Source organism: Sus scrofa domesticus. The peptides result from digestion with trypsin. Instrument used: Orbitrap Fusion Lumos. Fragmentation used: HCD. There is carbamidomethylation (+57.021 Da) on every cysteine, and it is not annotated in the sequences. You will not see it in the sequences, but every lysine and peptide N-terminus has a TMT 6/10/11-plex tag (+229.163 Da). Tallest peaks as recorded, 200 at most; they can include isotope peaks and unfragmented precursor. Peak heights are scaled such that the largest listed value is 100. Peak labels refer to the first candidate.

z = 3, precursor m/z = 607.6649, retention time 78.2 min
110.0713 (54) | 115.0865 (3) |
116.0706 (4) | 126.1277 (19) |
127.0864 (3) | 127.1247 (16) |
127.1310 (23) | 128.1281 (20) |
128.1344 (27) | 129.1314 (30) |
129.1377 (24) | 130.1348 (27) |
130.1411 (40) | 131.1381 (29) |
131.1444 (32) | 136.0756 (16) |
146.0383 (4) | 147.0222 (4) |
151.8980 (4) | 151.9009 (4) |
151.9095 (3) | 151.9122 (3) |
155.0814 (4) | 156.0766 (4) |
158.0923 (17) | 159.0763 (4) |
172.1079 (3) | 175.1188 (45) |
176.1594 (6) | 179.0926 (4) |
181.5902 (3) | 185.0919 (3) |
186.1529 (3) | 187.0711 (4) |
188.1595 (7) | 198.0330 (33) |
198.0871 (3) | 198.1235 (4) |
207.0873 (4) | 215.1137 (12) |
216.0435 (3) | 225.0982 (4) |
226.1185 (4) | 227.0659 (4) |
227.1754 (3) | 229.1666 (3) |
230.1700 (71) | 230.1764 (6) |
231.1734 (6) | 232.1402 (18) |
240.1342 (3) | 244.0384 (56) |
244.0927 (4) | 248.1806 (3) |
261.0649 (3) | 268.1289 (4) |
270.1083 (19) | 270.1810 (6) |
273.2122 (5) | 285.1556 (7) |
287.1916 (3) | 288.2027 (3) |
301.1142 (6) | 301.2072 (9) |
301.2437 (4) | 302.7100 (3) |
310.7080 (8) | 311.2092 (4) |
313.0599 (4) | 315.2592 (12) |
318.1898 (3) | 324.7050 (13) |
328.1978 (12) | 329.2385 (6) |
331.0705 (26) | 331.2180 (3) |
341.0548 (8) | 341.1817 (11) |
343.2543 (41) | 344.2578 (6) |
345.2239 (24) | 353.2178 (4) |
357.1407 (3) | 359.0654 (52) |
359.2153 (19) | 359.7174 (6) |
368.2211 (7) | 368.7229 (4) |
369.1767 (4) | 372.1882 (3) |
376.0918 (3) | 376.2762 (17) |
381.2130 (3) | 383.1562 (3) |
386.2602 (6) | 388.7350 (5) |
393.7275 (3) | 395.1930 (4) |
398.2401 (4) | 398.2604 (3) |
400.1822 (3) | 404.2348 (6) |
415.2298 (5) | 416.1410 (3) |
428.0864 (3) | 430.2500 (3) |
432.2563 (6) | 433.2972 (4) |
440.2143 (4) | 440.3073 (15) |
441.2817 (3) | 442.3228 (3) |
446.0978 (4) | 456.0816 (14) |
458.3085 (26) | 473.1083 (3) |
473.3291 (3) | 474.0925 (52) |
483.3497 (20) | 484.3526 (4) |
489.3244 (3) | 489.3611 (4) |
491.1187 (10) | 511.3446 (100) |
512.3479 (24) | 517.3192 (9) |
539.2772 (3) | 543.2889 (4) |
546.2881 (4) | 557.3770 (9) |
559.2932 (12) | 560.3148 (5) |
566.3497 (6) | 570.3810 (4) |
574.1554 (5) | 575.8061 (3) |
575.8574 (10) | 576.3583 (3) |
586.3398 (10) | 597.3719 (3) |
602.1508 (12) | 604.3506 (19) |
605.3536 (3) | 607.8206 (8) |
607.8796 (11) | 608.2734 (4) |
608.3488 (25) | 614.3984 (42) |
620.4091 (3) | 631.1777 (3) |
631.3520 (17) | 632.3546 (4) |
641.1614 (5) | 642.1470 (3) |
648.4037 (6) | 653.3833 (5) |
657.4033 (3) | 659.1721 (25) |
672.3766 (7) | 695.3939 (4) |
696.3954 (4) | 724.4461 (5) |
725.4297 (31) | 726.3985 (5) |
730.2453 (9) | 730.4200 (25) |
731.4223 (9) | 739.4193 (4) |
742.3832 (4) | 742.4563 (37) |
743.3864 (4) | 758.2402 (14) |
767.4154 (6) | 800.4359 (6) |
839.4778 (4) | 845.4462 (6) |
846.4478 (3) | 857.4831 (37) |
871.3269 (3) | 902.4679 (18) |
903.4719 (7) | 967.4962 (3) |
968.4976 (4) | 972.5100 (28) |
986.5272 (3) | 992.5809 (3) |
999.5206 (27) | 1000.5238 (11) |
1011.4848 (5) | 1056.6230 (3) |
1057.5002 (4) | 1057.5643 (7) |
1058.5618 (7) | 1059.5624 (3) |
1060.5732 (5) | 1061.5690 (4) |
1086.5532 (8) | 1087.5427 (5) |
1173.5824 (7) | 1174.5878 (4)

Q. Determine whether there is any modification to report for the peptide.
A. No.

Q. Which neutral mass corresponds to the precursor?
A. Taking the proton mass 1.00728 off the m/z and then multiplying by 3 gives 1819.973 Da.

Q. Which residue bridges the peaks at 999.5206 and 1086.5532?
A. Observed 87.0326, residue mass 87.0320, matched to serine (S).

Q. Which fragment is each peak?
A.
- imm. H, 110.0713
- reporter, 126.1277
- reporter, 127.1247
- reporter, 127.1310
- reporter, 128.1281
- reporter, 128.1344
- reporter, 129.1314
- reporter, 129.1377
- reporter, 130.1348
- reporter, 130.1411
- reporter, 131.1381
- reporter, 131.1444
- y1-NH3, 158.0923
- y1, 175.1188
- intact tag, 230.1700
- intact tag iso1, 231.1734
- int PGD, 270.1083
- y2, 288.2027
- a1, 315.2592
- b4++, 324.7050
- y3-NH3, 328.1978
- b1, 343.2543
- b1 iso1, 344.2578
- y3, 345.2239
- int SPGD, 357.1407
- b5-H2O++, 359.2153
- b5-H2O++ iso1, 359.7174
- b5++, 368.2211
- b5++ iso1, 368.7229
- int PGDV, 369.1767
- y4-NH3, 415.2298
- y4, 432.2563
- int PGDVA, 440.2143
- b2, 440.3073
- a3, 483.3497
- a3 iso1, 484.3526
- b3, 511.3446
- b3 iso1, 512.3479
- y5-NH3, 543.2889
- b9++, 546.2881
- y5, 560.3148
- a4, 620.4091
- y6, 631.3520
- y6 iso1, 632.3546
- b4, 648.4037
- y7, 730.4200
- y7 iso1, 731.4223
- y8, 845.4462
- y8 iso1, 846.4478
- y9, 902.4679
- y9 iso1, 903.4719
- y10, 999.5206
- y10 iso1, 1000.5238
- y11, 1086.5532
- y12, 1173.5824
- y12 iso1, 1174.5878

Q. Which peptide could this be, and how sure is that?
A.
  LPAHSSPGDVAQSGLR, 0.98

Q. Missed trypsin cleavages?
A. None present.

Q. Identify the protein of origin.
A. Deoxyribonuclease-2-alpha (DNASE2, O62855), residues 38 to 53.

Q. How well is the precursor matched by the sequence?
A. m/z (calc) = 607.6654; error = -0.8 ppm.

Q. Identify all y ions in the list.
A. y1, y2, y3, y4, y5, y6, y7, y8, y9, y10, y11 and y12.